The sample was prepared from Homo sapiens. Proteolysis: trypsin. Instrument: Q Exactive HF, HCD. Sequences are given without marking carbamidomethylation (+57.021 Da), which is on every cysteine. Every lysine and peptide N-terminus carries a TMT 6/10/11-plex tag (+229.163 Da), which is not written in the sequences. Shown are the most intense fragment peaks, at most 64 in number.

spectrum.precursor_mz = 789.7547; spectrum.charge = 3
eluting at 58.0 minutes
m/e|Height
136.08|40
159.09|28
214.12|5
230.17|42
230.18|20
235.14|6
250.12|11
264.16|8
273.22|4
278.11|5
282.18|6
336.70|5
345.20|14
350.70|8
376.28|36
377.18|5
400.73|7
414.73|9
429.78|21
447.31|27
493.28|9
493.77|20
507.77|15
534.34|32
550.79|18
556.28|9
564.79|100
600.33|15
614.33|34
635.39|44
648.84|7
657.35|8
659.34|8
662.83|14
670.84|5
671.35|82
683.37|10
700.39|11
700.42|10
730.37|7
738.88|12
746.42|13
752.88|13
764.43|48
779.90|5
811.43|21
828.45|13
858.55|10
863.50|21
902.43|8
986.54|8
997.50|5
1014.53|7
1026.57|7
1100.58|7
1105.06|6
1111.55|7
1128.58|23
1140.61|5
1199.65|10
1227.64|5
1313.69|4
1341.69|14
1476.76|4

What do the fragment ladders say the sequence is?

The 3+ precursor ion, m/z 789.7547, has neutral mass 2366.242 Da.

The y-ion series, read from the C-terminus, with a start of 19.018 (water plus a proton):
y1 376.28: +357.26 = K(+229.16)
y2 447.31: +71.03 = A
y3 534.34: +87.03 = S
y4 635.39: +101.05 = T
y5 764.43: +129.04 = E
y6 863.50: +99.07 = V
y7 1026.57: +163.07 = Y
y8 1140.61: +114.04 = N
Delta mass, final y ion to intact peptide (MH+): 1226.64 = a gap (residues unknown)

Beginning at a proton (1.007), read the b ions from the N-terminus:
b 700.39: +699.38 = a gap (residues unknown)
b 828.45: +128.06 = Q
b 1014.53: +186.08 = W
b 1128.58: +114.05 = N
b 1227.64: +99.06 = V
b 1341.69: +114.05 = N

From these steps alone: [699.38 Da]QWNVNYVETSAK.

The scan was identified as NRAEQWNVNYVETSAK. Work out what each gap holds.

699.38: (+229.16)-NRAE, 699.387 by calculation
Peptide mass: 2366.238 Da (calculated).

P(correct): 99%
Peak labels: 564.79 is b7++, 671.35 is b9++, 764.43 is y5, 635.39 is y4, 230.17 is intact tag, 136.08 is immonium Y, 376.28 is y1, 614.33 is b8++, 534.34 is y3, 159.09 is immonium W, 447.31 is y2, 1128.58 is b7, 863.50 is y6, 811.43 is b5-NH3, 507.77 is b6++, 662.83 is b9-NH3++, 1341.69 is b9, 746.42 is y5-H2O, 828.45 is b5, 752.88 is b10++, 250.12 is internal-NY-CO, 700.39 is b4, 683.37 is b4-NH3, 1199.65 is a8, 556.28 is b7-NH3++, 414.73 is b5++, 986.54 is a6, 350.70 is b4++, 1026.57 is y7, 1111.55 is b7-NH3, 1014.53 is b6, 1100.58 is a7, 214.12 is internal-NV, 377.18 is internal-VNY, 1227.64 is b8, 997.50 is b6-NH3, 1140.61 is y8, 278.11 is internal-NY, 1313.69 is a9